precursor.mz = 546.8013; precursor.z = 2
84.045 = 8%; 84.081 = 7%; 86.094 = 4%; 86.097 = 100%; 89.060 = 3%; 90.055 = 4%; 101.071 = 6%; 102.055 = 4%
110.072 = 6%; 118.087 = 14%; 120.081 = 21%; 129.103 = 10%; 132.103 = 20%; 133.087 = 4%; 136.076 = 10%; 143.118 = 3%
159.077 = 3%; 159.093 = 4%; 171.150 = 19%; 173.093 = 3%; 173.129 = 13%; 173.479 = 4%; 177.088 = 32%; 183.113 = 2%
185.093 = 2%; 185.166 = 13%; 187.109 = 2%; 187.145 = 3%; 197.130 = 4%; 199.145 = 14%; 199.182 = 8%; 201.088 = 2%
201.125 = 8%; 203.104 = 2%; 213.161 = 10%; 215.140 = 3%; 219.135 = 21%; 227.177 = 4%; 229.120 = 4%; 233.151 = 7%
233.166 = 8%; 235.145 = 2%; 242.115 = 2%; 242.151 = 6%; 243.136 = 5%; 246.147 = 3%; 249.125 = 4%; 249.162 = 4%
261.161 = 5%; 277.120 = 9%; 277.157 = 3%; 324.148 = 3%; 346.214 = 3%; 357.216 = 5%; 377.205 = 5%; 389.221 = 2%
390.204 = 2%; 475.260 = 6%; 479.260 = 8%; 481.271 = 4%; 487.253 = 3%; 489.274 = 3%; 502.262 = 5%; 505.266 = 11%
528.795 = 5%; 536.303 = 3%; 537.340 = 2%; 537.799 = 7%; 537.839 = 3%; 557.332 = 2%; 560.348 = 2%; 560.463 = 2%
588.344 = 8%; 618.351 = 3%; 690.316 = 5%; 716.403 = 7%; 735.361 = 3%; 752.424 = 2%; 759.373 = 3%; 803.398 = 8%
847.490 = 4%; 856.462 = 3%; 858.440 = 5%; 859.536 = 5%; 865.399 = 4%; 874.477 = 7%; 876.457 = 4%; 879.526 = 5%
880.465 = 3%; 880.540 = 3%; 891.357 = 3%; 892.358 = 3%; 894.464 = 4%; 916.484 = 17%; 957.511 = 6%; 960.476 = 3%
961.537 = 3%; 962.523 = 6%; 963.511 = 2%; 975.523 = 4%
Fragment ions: 118.087 y1 +V | 219.135 y2 +T | 377.205 y4 +GT | 505.266 y5 +Q | 618.351 y6 +I | 894.464 y8 +FE | 199.145 b2 +VV | 346.214 b3 +F | 475.260 b4 +E | 588.344 b5 +I | 716.403 b6 +Q | 874.477 b8 +GT | 975.523 b9 +T | 201.125 y2-H2O | 487.253 y5-H2O | 876.457 y8-H2O | 856.462 b8-H2O | 957.511 b9-H2O | 171.150 a2 | 560.348 a5 | 537.799 parent-H2O²⁺ | 159.077 GT internal | 185.093 TT-H2O internal | 203.104 TT internal | 215.140 EI-CO internal | 242.151 IQ internal | 243.136 EI internal | 249.125 FE-CO internal | 277.120 FE internal | 390.204 FEI internal | 489.274 VFEI internal | 84.045 Imm-E-H2O | 86.097 Imm-L/I | 101.071 Imm-Q | 102.055 Imm-E | 120.081 Imm-F
Top candidate: VVFEIQGTTV (prob. 99%)
Modifications: none; Chemical formula: C50H81N11O16; Explained intensity: 50%; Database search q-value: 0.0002; Taxon: Homo sapiens; Residues the ladder does not order: G7-T8

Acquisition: This sample is of Homo sapiens origin. Sample details: run type: fraction series; strain: SK-N-MC expressing HLA-A*02:01; material: cells; health: Ewing sarcoma; treatment: interferon gamma; dose: 100 IU/mL; time: 24 h; extract: HLA class I peptides (bb7.2 immunoprecipitation); fraction: 2. The peptides went into the measurement without being digested by a protease. The instrument was Orbitrap Fusion, and the fragmentation method was HCD.